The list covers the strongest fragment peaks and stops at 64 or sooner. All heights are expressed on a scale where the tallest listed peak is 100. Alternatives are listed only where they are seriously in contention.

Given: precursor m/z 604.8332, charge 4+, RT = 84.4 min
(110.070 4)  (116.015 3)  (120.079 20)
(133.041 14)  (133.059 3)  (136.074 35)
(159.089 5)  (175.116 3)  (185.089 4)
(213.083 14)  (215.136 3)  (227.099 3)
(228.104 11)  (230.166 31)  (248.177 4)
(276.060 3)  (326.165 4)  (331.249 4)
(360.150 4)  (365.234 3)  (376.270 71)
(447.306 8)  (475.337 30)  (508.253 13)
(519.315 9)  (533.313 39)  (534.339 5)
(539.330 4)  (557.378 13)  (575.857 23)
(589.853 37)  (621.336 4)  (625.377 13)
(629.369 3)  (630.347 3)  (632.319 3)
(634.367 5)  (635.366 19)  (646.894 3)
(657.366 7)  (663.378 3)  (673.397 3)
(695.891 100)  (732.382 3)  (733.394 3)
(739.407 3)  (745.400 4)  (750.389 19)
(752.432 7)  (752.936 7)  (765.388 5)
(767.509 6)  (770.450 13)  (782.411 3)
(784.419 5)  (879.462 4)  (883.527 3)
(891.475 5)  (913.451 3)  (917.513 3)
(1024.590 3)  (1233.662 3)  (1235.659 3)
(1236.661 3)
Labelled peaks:
376.270,y1+
475.337,y2+
635.366,y3+
750.389,y4+
913.451,y5+
508.253,b2+
621.336,b3+
533.313,b5++
589.853,b6++
695.891,b8++
752.432,b9++
891.475,b11++
732.382,y4-H2O+
629.369,b7-H2O++
365.234,a1+
185.089,internal PD-CO
213.083,internal PD
276.060,internal DC(cam)
326.165,internal IPD
673.397,internal DISK(tmt)
133.041,imm(C(cam))
136.074,imm(Y)
230.166,whole tag
752.936,b9++ iso1
Sequences that fit: {"(tmt)-YDISK(tmt)IPDIYDC(cam)VK(tmt)": "very strong"}
Theoretical neutral mass: 2415.3328 Da
Precursor error: -12.0 ppm
Cleavages seen: 10 of 13
Protein match: Inositol hexakisphosphate and diphosphoinositol-pentakisphosphate kinase 1 (Ppip5k1, A2ARP1)
Neutral mass: 2415.304 Da
Stretches of unproven order: Y1-D2, S4-K5, P7-D8

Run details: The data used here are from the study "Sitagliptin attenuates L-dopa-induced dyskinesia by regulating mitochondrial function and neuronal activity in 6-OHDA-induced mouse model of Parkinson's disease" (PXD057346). Sample source (organism): Mus musculus. Conditions of this sample: run type: fraction series; material: striatum; mixed conditions: vehicle + L-dopa and sitagliptin + L-dopa; fraction: fraction 07. The proteins were cleaved with trypsin. The peptide ions were fragmented by HCD; the mass spectrometer was Orbitrap Exploris 240.